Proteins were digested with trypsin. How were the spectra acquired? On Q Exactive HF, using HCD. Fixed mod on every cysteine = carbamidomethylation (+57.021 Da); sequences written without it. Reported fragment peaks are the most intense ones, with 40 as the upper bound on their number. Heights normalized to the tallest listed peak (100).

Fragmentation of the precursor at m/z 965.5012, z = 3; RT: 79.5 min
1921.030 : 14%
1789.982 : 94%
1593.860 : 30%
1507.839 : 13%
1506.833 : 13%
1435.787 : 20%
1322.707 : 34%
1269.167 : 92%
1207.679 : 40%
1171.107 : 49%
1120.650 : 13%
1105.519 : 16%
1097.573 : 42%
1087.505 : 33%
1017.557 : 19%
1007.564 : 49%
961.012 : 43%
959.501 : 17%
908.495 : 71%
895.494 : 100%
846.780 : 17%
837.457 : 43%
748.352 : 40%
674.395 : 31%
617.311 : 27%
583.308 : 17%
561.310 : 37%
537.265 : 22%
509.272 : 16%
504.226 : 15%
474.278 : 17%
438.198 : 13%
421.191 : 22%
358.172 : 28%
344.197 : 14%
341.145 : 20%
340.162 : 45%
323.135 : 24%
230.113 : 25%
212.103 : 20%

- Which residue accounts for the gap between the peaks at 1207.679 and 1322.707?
  It works out to 115.028, which fits aspartate (D) (residue mass 115.027).

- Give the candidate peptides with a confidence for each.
  1) QTQPVFCLMPVSALDSLVAYLSGGGRK - very high

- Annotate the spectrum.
  212.103  b2-H2O
230.113  b2
340.162  b3-H2O
341.145  b3-NH3
344.197  internal PVF
358.172  b3
421.191  internal FCL
438.198  b4-NH3
474.278  y5
504.226  internal PVFC
537.265  b5-NH3
561.310  y6
583.308  internal PVSALD
617.311  internal PVFCL
674.395  y7
748.352  internal PVFCLM
837.457  y8
895.494  y18++
908.495  y9
959.501  p-H2O+++
961.012  y19++
1007.564  y10
1017.557  y20++
1087.505  b9-H2O
1097.573  y21++
1105.519  b9
1120.650  y11
1171.107  y22++
1207.679  y12
1269.167  y24++
1322.707  y13
1435.787  y14
1506.833  y15
1507.839  y15 13C
1593.860  y16
1789.982  y18
1921.030  y19

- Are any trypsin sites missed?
  Missed after R26; count 1.